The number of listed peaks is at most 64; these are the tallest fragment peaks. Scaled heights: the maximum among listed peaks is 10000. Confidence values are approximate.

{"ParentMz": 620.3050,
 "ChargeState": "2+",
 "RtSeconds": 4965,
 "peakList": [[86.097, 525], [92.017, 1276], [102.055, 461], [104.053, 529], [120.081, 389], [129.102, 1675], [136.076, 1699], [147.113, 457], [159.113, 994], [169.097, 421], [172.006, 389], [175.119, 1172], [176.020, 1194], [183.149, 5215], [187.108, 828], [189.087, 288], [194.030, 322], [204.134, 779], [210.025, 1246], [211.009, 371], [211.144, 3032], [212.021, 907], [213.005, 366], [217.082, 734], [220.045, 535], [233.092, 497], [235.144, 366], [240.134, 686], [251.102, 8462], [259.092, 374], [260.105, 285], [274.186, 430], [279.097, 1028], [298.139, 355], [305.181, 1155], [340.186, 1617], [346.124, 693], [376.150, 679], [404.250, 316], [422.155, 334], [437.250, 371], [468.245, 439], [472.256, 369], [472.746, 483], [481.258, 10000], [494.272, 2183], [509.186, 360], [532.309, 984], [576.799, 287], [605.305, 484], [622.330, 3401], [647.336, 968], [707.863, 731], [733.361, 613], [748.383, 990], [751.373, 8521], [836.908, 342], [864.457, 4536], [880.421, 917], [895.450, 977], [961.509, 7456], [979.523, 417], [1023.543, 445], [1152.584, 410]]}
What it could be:
#1 DYPLEQGYVR, 99%
Mods: none
Calculated monoisotopic mass: 1238.5932 Da
Matched intensity: 70%
Backbone bonds with an ion: 8 of 9
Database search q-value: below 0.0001
Taxon: Pseudomonas aeruginosa
Neutral mass: 1238.595 Da
Residues whose order the peaks leave open: D1-Y2
Peak annotations: 175.119 = y(1) | 274.186 = y(2) | 437.250 = y(3) | 494.272 = y(4) | 622.330 = y(5) | 751.373 = y(6) | 864.457 = y(7) | 961.509 = y(8) | 481.258 = y(8)++ | 279.097 = b(2) | 376.150 = b(3) | 605.305 = y(5)-NH3 | 733.361 = y(6)-H2O | 472.256 = y(8)-H2O++ | 472.746 = y(8)-NH3++ | 251.102 = a(2) | 183.149 = PL-CO internal | 211.144 = PL internal | 340.186 = PLE internal | 468.245 = PLEQ internal | 86.097 = imm L/I | 102.055 = imm E | 136.076 = imm Y

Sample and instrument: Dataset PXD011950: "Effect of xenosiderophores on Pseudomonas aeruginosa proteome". Sample source (organism): Pseudomonas aeruginosa PAO1. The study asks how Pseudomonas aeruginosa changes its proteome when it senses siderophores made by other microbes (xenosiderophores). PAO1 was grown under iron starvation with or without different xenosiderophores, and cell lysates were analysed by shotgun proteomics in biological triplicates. The digest was prepared with trypsin. The instrument in this experiment was Q Exactive.